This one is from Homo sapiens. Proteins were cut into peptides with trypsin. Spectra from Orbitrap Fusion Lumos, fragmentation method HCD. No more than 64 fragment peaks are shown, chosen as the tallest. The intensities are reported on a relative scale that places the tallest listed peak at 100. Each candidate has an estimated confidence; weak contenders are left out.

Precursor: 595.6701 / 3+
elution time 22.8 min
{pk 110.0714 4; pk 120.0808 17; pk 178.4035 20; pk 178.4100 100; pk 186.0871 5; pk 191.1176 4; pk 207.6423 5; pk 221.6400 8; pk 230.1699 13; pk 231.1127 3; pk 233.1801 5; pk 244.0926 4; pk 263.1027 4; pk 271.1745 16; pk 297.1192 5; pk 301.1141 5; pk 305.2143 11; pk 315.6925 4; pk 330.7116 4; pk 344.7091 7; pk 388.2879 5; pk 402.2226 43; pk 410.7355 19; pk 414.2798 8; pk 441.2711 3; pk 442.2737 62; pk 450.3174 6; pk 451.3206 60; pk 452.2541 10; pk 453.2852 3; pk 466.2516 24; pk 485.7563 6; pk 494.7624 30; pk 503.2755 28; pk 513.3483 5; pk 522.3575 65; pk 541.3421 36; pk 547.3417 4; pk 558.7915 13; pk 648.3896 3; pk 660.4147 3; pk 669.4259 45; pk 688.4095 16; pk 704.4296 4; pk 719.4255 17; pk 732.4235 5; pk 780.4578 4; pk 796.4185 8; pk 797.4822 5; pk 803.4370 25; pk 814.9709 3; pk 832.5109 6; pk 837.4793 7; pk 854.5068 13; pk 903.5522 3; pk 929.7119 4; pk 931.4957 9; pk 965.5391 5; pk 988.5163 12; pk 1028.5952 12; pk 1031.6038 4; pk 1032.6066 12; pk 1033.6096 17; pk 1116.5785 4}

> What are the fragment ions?
451.3206 (y1 +K(tmtpro)) | 522.3575 (y2 +A) | 669.4259 (y3 +F) | 797.4822 (y4 +Q) | 854.5068 (y5 +G) | 442.2737 (b1 +(tmtpro)-H) | 221.6400 (b1^2) | 541.3421 (b2 +V) | 271.1745 (b2^2) | 688.4095 (b3 +F) | 344.7091 (b3^2) | 803.4370 (b4 +D) | 402.2226 (b4^2) | 931.4957 (b5 +Q) | 466.2516 (b5^2) | 988.5163 (b6 +G) | 494.7624 (b6^2) | 1116.5785 (b7 +Q) | 558.7915 (b7^2) | 780.4578 (y4-NH3) | 837.4793 (y5-NH3) | 965.5391 (y6-NH3) | 485.7563 (b6-H2O^2) | 414.2798 (a1) | 513.3483 (a2) | 660.4147 (a3) | 186.0871 (int. QG) | 244.0926 (int. DQ) | 263.1027 (int. FD) | 301.1141 (int. DQG) | 110.0714 (immonium H) | 120.0808 (immonium F) | 305.2143 (cleaved tag)

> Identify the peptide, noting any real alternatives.
(tmtpro)-HVFDQGQFAK(tmtpro) (0.99)

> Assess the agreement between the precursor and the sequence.
Since the calculated m/z is 595.6695, the error works out to +1.0 ppm.

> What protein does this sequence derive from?
Heat shock factor protein 1 (HSF1, Q00613), residues 45 to 54.